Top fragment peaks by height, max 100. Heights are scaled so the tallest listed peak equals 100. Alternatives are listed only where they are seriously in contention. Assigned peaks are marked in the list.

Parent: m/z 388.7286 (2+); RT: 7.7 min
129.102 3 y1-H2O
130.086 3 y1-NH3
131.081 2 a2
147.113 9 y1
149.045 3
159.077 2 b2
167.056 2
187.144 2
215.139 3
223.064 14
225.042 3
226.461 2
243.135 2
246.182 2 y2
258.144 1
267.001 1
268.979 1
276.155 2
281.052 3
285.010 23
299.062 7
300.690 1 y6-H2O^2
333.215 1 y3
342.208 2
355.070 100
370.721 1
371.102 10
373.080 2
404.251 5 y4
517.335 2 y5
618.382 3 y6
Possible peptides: {"GTTIASVK": "90%"}
Theoretical neutral mass: 775.4440 Da
Error: -1.7 ppm
Explained intensity: 15%
Cleavages seen: 6 of 7

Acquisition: Conditions of this sample: organism: Mycobacterium smegmatis; material: cell lysate immunoprecipitate; treatment: anti-FLAG pull-down; time: 12 h growth. The protein sample was treated with trypsin for digestion. Fragmentation by HCD; spectra measured on orbitrap.